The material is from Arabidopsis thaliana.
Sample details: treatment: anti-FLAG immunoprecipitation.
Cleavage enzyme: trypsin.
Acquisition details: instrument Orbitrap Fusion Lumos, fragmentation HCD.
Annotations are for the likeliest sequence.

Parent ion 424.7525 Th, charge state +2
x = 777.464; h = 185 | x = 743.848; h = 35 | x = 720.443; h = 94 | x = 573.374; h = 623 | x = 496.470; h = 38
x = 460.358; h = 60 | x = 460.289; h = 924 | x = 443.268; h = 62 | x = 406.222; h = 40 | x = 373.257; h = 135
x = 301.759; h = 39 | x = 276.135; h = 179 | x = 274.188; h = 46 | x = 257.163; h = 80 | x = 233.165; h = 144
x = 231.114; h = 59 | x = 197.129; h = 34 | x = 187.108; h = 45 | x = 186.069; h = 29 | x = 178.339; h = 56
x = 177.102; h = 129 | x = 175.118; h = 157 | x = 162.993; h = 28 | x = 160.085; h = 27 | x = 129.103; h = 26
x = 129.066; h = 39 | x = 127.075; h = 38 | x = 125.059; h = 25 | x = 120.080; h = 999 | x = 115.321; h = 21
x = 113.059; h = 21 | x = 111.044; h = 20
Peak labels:
175.12  y1
274.19  y2
373.26  y3
460.29  y4
573.37  y5
720.44  y6
777.46  y7
129.07  b2
276.14  b3
257.16  y2-NH3
187.11  internal-SV
120.08  immonium F
Leading candidate: AGFLSVVR
Confidence: 99%
Modifications: none | Molecular formula: C39H65N11O10 | Precursor error: -1.3 ppm | Share of listed intensity explained: 79% | Bonds covered: 7 of 7 | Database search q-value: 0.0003